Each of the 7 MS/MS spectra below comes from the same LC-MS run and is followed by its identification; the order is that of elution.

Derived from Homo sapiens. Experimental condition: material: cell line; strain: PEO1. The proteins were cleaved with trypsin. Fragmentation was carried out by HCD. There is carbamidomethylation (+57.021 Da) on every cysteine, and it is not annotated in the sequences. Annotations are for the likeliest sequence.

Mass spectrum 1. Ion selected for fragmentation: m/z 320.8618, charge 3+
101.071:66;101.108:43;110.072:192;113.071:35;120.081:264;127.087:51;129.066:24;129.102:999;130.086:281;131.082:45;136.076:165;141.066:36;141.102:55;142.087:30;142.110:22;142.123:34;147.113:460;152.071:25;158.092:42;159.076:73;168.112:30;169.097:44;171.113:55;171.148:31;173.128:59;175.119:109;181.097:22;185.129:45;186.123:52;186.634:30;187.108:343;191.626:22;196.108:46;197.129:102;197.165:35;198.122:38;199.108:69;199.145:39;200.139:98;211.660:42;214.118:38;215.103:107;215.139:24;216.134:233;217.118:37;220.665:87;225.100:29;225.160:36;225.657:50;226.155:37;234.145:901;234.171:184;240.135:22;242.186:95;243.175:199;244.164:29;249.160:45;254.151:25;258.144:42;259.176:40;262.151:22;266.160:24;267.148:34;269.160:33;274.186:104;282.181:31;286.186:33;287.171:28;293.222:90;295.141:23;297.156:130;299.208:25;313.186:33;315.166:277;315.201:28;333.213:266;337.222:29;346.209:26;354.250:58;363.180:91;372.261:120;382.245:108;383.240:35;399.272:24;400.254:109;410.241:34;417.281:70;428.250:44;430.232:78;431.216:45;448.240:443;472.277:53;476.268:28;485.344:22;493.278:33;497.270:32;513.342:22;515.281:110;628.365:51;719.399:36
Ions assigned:
mz,ion
147.113,y1
234.145,y2
333.213,y3
448.240,y4
719.399,y7
242.186,b2
299.208,b3
400.254,b4
513.342,b5
628.365,b6
129.102,y1-H2O
130.086,y1-NH3
216.134,y2-H2O
217.118,y2-NH3
315.201,y3-H2O
430.232,y4-H2O
431.216,y4-NH3
225.160,b2-NH3
282.181,b3-NH3
141.102,b3-H2O++
382.245,b4-H2O
191.626,b4-H2O++
372.261,a4
485.344,a5
269.160,int(KGT-H2O)
287.171,int(KGT)
101.108,K immonium
First choice: LKGTIDVSK
ID confidence: 99%
Other contenders: none
Share of listed intensity explained: 49% | Source protein: DNA polymerase delta subunit 2 (POLD2, P49005) | Position in protein: 144-152 | Order taken from the database: L1-K2

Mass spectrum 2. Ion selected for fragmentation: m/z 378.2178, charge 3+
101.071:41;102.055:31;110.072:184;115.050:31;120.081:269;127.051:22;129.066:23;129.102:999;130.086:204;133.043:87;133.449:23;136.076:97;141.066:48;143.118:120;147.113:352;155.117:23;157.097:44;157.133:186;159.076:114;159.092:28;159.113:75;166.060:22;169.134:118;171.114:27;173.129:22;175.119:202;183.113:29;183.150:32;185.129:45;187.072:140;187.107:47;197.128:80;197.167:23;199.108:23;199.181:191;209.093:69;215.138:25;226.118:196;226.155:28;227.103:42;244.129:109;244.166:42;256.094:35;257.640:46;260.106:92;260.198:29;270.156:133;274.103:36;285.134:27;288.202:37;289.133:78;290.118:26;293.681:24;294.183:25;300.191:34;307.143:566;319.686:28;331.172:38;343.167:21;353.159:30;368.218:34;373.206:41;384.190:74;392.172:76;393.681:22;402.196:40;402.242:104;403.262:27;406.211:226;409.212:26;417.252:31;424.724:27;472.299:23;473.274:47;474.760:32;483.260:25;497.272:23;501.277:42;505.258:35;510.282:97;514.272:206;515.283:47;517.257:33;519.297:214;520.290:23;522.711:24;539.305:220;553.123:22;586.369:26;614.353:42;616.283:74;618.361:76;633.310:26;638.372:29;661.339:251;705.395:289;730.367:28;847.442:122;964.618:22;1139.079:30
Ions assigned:
mz,ion
147.113,y1
307.143,y2
406.211,y3
519.297,y4
618.361,y5
705.395,y6
417.252,y7++
474.760,y8++
510.282,y9++
185.129,b2
515.283,b5
614.353,b6
129.102,y1-H2O
130.086,y1-NH3
289.133,y2-H2O
290.118,y2-NH3
501.277,y9-H2O++
497.272,b5-H2O
157.133,a2
300.191,int(SVL)
402.196,int(ADKS)
133.043,C(cam) immonium
First choice: LADKSVLVCK
ID confidence: 99%
Other contenders: none
Share of listed intensity explained: 43% | Source protein: Condensin complex subunit 1 (NCAPD2, Q15021) | Position in protein: 413-422 | Order taken from the database: none

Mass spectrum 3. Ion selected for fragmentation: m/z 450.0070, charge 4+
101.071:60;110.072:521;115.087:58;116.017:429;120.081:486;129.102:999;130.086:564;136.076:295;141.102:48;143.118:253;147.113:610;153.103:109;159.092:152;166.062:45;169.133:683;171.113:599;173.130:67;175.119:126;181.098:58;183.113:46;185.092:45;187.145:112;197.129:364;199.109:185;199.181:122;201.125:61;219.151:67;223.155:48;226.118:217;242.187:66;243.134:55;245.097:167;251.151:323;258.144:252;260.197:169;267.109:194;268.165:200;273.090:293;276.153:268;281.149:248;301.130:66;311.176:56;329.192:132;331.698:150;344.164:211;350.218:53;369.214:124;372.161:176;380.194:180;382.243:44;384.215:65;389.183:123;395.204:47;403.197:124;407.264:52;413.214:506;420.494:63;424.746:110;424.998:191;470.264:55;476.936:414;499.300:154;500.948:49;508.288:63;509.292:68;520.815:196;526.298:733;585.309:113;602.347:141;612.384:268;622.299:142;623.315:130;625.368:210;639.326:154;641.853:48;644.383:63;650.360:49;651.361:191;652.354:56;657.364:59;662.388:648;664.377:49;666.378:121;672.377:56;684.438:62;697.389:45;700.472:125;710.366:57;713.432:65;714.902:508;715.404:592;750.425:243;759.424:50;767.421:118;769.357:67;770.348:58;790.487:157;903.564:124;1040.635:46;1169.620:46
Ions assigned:
mz,ion
147.113,y1
260.197,y2
407.264,y3
662.388,y6
331.698,y6++
790.487,y7
903.564,y8
1040.635,y9
520.815,y9++
602.347,y10++
666.378,y11++
714.902,y12++
476.936,y12+++
750.425,y13++
424.746,y15++++
199.109,b2
369.214,b4
129.102,y1-H2O
130.086,y1-NH3
242.187,y2-H2O
644.383,y6-H2O
657.364,y11-H2O++
181.098,b2-H2O
651.361,b12-H2O++
171.113,a2
268.165,int(PVA)
389.183,int(PQY)
403.197,int(PSAF)
639.326,int(PQYHL)
767.421,int(PQYHLK)
101.071,Q immonium
110.072,H immonium
120.081,F immonium
136.076,Y immonium
424.998,y15++++ isotope
715.404,y12++ isotope
First choice: TPVAPQYHLKPSAFLK
ID confidence: 99%
Other contenders: none
Share of listed intensity explained: 51% | Source protein: NHS-like protein 1 (NHSL1, Q5SYE7) | Position in protein: 1106-1121 | Order taken from the database: P11-A13

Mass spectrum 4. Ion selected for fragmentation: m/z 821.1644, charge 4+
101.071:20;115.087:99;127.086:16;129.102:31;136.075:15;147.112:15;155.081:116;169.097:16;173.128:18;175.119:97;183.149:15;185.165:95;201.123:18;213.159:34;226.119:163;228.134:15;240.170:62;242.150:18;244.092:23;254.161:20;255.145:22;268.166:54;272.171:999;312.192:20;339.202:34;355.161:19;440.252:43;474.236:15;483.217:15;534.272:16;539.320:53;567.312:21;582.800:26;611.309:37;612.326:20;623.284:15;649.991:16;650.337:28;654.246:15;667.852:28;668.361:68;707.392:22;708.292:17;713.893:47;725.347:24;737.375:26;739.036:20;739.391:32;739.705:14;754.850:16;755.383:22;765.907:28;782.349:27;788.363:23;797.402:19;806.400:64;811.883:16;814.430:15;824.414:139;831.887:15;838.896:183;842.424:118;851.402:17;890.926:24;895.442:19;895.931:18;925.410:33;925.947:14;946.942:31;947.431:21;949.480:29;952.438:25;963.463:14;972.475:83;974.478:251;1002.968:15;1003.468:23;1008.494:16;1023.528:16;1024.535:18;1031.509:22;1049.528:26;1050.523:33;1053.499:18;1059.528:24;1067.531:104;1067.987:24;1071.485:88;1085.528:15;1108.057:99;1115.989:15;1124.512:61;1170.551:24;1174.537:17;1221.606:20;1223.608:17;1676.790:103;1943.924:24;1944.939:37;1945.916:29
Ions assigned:
mz,ion
175.119,y1
272.171,y2
474.236,y4
788.363,y7
925.410,y8
1053.499,y9
1223.608,y11
797.402,y14++
925.947,y17++
974.478,y18++
649.991,y18+++
1059.528,y20++
1108.057,y21++
739.036,y21+++
312.192,b3
440.252,b4
539.320,b5
668.361,b6
755.383,b7
842.424,b8
1067.531,b10
1221.606,b12
254.161,y2-H2O
255.145,y2-NH3
737.375,b7-H2O
824.414,b8-H2O
1049.528,b10-H2O
1050.523,b10-NH3
814.430,a8
127.086,int(PG-CO)
155.081,int(PG)
169.097,int(PA)
226.119,int(PQ)
228.134,int(QV)
242.150,int(IQ)
244.092,int(QD)
268.166,int(PGL)
339.202,int(PIQ)
355.161,int(PAGE)
483.217,int(PAGEQ)
567.312,int(PIQVE)
101.071,Q immonium
First choice: TPIQVESSPQPGLPAGEQLEGLKHAQDSDPR
ID confidence: 98%
Other contenders: none
Share of listed intensity explained: 60% | Source protein: Cell division cycle-associated protein 3 (CDCA3, Q99618) | Position in protein: 37-67 | Order taken from the database: T1-I3, P9-Q10, A15-E17, Q18-E20, G21-L22, A25-D27, S28-D29

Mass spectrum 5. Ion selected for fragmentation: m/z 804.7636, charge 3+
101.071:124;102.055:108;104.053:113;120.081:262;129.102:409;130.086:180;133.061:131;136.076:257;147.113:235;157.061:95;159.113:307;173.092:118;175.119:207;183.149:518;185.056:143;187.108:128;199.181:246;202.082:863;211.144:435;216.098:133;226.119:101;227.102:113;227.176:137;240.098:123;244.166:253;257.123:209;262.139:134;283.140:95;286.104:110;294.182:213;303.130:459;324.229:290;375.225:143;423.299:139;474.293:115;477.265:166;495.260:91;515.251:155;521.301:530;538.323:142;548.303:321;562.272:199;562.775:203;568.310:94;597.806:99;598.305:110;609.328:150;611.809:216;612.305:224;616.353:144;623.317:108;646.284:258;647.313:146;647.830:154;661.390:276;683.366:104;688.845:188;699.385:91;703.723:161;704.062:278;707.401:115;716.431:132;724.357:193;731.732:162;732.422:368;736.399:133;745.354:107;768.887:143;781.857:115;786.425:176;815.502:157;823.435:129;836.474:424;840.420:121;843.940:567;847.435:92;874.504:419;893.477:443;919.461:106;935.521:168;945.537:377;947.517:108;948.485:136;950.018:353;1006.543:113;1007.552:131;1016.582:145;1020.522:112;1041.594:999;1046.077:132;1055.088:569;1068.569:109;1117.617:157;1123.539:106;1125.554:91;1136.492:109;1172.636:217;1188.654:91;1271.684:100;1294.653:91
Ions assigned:
mz,ion
147.113,y1
262.139,y2
375.225,y3
474.293,y4
716.431,y6
815.502,y7
1041.594,y9
521.301,y9++
1172.636,y10
786.425,y14++
843.940,y15++
893.477,y16++
950.018,y17++
1055.088,y19++
703.723,y19+++
202.082,b2
303.130,b3
129.102,y1-H2O
130.086,y1-NH3
1046.077,y19-H2O++
185.056,b2-NH3
286.104,b3-NH3
495.260,b5-H2O
609.328,b6-NH3
1007.552,b10-H2O
324.229,int(PIL)
423.299,int(PILV)
538.323,int(PILVD)
568.310,int(PEVNK)
102.055,E immonium
104.053,M immonium
704.062,y19+++ isotope
First choice: SNTPILVDGKDVMPEVNKVLDK via the M+1 peak
ID confidence: 90%
Other contenders: none
Share of listed intensity explained: 42% | Source protein: Glucose-6-phosphate isomerase (GPI, P06744) | Position in protein: 107-128 | Order taken from the database: S1-N2, P4-I5, G9-V12, P14-E15, N17-K18

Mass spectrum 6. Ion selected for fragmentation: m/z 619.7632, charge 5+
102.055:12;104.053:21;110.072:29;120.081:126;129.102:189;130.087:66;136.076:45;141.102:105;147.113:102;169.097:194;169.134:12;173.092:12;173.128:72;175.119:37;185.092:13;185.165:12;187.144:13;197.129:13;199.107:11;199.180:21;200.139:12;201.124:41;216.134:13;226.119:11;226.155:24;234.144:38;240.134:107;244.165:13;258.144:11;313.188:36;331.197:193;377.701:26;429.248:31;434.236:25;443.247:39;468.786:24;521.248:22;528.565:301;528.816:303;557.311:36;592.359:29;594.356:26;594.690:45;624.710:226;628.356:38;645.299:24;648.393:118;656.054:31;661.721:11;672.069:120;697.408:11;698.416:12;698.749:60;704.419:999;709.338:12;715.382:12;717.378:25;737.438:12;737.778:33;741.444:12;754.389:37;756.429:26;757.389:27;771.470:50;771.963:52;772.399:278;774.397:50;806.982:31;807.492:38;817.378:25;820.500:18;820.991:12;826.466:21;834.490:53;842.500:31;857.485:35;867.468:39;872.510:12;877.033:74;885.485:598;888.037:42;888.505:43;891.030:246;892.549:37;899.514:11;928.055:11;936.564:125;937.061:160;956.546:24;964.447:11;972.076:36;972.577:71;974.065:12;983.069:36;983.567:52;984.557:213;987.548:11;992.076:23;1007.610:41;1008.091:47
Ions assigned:
mz,ion
147.113,y1
234.144,y2
331.197,y3
741.444,y7
697.408,y14++
888.037,y17++
592.359,y17+++
936.564,y18++
624.710,y18+++
972.076,y19++
648.393,y19+++
672.069,y20+++
704.419,y21+++
737.438,y22+++
226.155,b2
557.311,b5
715.382,b7
772.399,b8
885.485,b9
443.247,b9++
984.557,b10
983.567,b30+++
129.102,y1-H2O
130.087,y1-NH3
216.134,y2-H2O
313.188,y3-H2O
928.055,y18-NH3++
754.389,b8-H2O
377.701,b8-H2O++
867.468,b9-H2O
857.485,a9
141.102,int(PA-CO)
169.097,int(PA)
169.134,int(VP-CO)
173.128,int(SL-CO)
185.092,int(PS)
197.129,int(VP)
201.124,int(SL)
240.134,int(PAA)
258.144,int(SGL)
434.236,int(PAAPP)
104.053,M immonium
937.061,y18++ isotope
972.577,y19++ isotope
First choice: KPMSLASGLVPAAPPKRPAVASARPSILPSK
ID confidence: 99%
Other contenders: none
Share of listed intensity explained: 66% | Source protein: Microtubule-associated protein 4 (MAP4, P27816) | Position in protein: 739-769 | Order taken from the database: K1-P2, M3-L5, A6-S7, P15-R17, P18-R24, P25-L28

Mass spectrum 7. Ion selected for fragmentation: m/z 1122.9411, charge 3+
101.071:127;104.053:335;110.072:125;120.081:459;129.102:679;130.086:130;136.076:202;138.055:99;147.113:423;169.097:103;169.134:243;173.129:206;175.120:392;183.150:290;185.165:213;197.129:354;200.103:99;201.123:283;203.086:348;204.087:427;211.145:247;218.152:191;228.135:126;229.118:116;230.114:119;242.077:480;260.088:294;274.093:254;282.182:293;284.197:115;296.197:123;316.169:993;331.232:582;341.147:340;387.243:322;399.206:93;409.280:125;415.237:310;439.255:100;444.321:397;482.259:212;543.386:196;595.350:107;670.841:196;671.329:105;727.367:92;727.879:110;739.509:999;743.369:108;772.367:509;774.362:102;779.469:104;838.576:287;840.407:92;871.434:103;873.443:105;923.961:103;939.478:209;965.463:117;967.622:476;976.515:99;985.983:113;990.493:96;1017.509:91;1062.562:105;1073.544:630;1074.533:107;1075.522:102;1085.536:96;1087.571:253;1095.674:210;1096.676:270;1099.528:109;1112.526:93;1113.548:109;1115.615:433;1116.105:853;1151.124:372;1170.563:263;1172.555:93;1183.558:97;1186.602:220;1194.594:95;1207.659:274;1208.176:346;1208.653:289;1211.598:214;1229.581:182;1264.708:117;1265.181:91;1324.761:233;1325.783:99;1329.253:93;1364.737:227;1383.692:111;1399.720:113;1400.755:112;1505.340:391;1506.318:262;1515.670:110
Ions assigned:
mz,ion
147.113,y1
218.152,y2
331.232,y3
444.321,y4
543.386,y5
739.509,y7
838.576,y8
967.622,y9
1095.674,y10
1324.761,y12
203.086,b2
316.169,b3
415.237,b4
1085.536,b10
1186.602,b11
129.102,y1-H2O
130.086,y1-NH3
201.123,y2-NH3
387.243,a4
284.197,int(ALV)
296.197,int(VPV)
399.206,int(PVMA)
409.280,int(PVVI)
101.071,Q immonium
104.053,M immonium
1096.676,y10 isotope
First choice: MALVPGKDCLTPVMAVNMLTQQEVPVVILAK via the M+1 peak
ID confidence: 85%
Other contenders: none
Share of listed intensity explained: 36% | Source protein: Leucine--tRNA ligase, mitochondrial (LARS2, Q15031) | Position in protein: 333-363 | Order taken from the database: M1-A2, P5-L10, P12-L19, T20-Q21, P25-V26